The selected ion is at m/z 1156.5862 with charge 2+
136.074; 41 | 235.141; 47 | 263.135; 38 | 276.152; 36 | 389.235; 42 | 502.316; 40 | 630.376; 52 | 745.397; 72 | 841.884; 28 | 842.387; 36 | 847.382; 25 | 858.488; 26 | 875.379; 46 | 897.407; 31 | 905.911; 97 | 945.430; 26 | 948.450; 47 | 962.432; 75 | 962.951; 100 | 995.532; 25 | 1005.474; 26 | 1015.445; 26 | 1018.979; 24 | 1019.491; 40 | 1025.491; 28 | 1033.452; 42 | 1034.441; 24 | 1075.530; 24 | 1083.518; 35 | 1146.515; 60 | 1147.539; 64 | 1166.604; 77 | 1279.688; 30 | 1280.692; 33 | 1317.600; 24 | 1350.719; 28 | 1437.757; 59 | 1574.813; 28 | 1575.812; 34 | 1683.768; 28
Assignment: YVSSATEHSAIGNHIDQLIEK (0.90)
PTMs: none; Error: +5.8 ppm; Bonds covered: 14 of 20; Observed mass: 2311.158 Da; Order taken from the database: Y1-V2, S3-E7, G12-N13
What each peak is: b17^2+ (905.911), y10 (1166.604), y6 (745.397), b11 (1146.515), y13 (1437.757), y5 (630.376), a2 (235.141), b8 (875.379), b10 (1033.452), y3 (389.235), Y immonium (136.074), y4 (502.316), b2 (263.135), b16^2+ M+1 (842.387), y2 (276.152), b20^2+ (1083.518), y14 M+1 (1575.812), y11 M+1 (1280.692), b17-NH3^2+ (897.407), y11 (1279.688), y14 (1574.813), y12 (1350.719), b16^2+ (841.884), y19^2+ (1025.491), b10-H2O (1015.445), y7 (858.488), a8 (847.382), y8 (995.532), b19^2+ (1018.979), b13 (1317.600)

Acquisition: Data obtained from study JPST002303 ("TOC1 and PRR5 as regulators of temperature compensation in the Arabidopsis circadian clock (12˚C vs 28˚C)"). Sample organism: Arabidopsis thaliana. Proteins were cut into peptides with trypsin. The fragmentation method was HCD, and the measurements were made on Orbitrap Exploris 480.